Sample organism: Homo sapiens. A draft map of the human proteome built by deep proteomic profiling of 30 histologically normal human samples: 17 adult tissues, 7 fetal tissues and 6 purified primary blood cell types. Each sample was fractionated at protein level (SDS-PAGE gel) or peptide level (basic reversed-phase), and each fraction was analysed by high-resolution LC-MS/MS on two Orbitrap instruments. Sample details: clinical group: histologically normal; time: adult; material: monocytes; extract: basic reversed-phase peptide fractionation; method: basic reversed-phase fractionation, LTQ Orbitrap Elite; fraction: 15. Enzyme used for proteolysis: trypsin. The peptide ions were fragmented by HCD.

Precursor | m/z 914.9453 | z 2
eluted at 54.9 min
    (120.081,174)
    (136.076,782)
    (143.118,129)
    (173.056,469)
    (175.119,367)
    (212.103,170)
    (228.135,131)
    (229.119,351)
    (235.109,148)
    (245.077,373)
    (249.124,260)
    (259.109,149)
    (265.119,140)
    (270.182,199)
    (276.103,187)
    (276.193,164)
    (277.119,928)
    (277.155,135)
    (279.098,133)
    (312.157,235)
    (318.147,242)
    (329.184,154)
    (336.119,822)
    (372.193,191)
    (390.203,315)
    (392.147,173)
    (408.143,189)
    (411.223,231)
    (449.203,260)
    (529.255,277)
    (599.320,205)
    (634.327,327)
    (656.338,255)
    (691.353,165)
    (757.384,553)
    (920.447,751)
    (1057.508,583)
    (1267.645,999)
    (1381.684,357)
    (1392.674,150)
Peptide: (ac)-EYLNPLHYTGPPTER (99%)
Elemental formula: C83H121N21O26
Monoisotopic mass: 1827.8792 Da
Precursor mass error: -1.7 ppm
Intensity explained: 48%
Bonds covered: 8 of 14
Organism: Homo sapiens
Residues the ladder does not order: E1-L3, P5-L6, P11-E14
Ion assignments:
    (120.081,174) (?)
    (136.076,782) (immonium Y)
    (143.118,129) (?)
    (173.056,469) (?)
    (175.119,367) (y1)
    (212.103,170) (internal NP)
    (228.135,131) (internal LN)
    (229.119,351) (?)
    (235.109,148) (?)
    (245.077,373) (?)
    (249.124,260) (?)
    (259.109,149) (?)
    (265.119,140) (internal YT)
    (270.182,199) (?)
    (276.103,187) (?)
    (276.193,164) (?)
    (277.119,928) (?)
    (277.155,135) (internal YL)
    (279.098,133) (?)
    (312.157,235) (?)
    (318.147,242) (?)
    (329.184,154) (?)
    (336.119,822) (?)
    (372.193,191) (?)
    (390.203,315) (?)
    (392.147,173) (?)
    (408.143,189) (?)
    (411.223,231) (?)
    (449.203,260) (?)
    (529.255,277) (y9++)
    (599.320,205) (y5)
    (634.327,327) (y11++)
    (656.338,255) (y6)
    (691.353,165) (y12++)
    (757.384,553) (y7)
    (920.447,751) (y8)
    (1057.508,583) (y9)
    (1267.645,999) (y11)
    (1381.684,357) (y12)
    (1392.674,150) (?)